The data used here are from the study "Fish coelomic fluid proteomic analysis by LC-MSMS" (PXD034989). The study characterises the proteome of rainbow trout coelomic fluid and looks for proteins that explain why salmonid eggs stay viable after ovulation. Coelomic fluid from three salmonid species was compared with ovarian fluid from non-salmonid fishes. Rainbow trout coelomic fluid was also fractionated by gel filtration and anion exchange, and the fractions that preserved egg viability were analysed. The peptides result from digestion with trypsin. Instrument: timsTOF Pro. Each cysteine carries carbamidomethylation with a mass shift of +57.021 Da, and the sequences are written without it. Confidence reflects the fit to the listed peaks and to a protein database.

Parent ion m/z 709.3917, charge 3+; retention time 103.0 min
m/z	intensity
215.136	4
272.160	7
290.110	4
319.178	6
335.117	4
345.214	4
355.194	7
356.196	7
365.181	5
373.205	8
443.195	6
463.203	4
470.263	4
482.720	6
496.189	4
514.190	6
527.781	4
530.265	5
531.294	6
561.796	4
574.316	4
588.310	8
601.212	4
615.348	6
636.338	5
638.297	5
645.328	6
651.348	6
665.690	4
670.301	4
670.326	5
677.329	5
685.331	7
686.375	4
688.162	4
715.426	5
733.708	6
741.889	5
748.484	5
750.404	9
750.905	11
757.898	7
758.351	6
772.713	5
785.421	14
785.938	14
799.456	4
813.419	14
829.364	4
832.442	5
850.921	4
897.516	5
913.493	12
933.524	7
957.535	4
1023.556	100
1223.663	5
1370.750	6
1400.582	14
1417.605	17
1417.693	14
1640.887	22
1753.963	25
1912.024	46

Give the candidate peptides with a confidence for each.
{"LTSALAAQFSIPIKFEYAR": 0.99}

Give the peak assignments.
y8+ = 1023.56 | y17+ = 1912.02 | y15+ = 1753.96 | y14+ = 1640.89 | y13++ = 785.42 | b15-H2O++ = 785.94 | y6+ = 813.42 | b4+ = 373.21 | b4-H2O+ = 355.19 | SAL internal = 272.16 | y5+ = 685.33 | y11+ = 1370.75 | PIKFE internal = 615.35 | y10+ = 1223.66 | b2+ = 215.14 | a4+ = 345.21